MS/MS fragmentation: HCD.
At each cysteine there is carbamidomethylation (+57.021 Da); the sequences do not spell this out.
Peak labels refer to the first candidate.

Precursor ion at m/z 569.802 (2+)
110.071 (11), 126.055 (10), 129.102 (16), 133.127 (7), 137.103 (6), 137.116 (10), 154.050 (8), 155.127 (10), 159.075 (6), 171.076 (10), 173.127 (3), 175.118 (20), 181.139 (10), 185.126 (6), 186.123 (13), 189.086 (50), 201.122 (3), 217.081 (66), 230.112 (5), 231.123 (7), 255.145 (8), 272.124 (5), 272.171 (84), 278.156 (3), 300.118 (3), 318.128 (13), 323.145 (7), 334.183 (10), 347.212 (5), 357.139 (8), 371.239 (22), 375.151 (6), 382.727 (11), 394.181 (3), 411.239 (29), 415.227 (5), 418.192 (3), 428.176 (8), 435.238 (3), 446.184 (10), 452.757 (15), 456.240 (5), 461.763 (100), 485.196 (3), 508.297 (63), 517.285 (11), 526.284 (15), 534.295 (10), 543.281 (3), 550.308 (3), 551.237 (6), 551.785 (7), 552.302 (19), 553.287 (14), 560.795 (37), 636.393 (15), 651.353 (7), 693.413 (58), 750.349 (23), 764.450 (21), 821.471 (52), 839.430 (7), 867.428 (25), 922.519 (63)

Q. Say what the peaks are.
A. 175.118: y1 +R; 272.171: y2 +P; 371.239: y3 +V; 508.297: y4 +H; 636.393: y5 +K; 693.413: y6 +G; 347.212: y6²⁺; 764.450: y7 +A; 382.727: y7²⁺; 821.471: y8 +G; 411.239: y8²⁺; 922.519: y9 +T; 461.763: y9²⁺; 526.284: y10²⁺ +E; 217.081: b2 +SE; 318.128: b3 +T; 375.151: b4 +G; 446.184: b5 +A; 867.428: b9; 255.145: y2-NH3; 452.757: y9-H2O²⁺; 300.118: b3-H2O; 357.139: b4-H2O; 428.176: b5-H2O; 485.196: b6-H2O; 750.349: b8-H2O; 189.086: a2; 418.192: a5; 839.430: a9; 560.795: p-H2O²⁺; 159.075: int(TG); 186.123: int(GK); 230.112: int(TGA); 110.071: H immonium

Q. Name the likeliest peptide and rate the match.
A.
1. SETGAGKHVPR (99%)

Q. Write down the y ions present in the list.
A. y1, y2, y3, y4, y5, y6, y7, y8, y9 and y10.